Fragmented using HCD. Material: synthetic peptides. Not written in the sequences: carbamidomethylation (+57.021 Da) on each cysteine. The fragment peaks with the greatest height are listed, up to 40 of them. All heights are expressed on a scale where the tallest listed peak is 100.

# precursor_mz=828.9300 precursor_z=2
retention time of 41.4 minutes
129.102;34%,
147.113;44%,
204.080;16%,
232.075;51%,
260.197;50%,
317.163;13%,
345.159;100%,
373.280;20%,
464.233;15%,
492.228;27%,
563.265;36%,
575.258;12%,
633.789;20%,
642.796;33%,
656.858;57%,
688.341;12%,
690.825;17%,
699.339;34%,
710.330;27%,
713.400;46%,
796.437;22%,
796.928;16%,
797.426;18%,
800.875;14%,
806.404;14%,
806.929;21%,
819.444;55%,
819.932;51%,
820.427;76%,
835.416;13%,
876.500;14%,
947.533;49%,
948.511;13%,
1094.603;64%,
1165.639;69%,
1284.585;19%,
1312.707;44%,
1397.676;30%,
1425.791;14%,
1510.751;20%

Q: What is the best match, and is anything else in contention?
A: CALFAFKCNTALIK 99%

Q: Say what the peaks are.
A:
345.16  b3+
820.43  precursor-NH3++
1165.64  y10+
1094.60  y9+
656.86  y11++
819.44  y7+
232.08  b2+
819.93  precursor-H2O++
260.20  y2+
947.53  y8+
713.40  y12++
1312.71  y11+
147.11  y1+
563.27  b5+
699.34  b12++
129.10  y1-H2O+
642.80  b11++
1397.68  b12+
710.33  b6+
492.23  b4+
373.28  y3+
1510.75  b13+
633.79  b11-H2O++
1284.59  b11+
690.83  b12-NH3++
204.08  a2+
464.23  a4+
1425.79  y12+
317.16  a3+

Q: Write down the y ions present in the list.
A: y1, y2, y3, y7, y8, y9, y10, y11 and y12.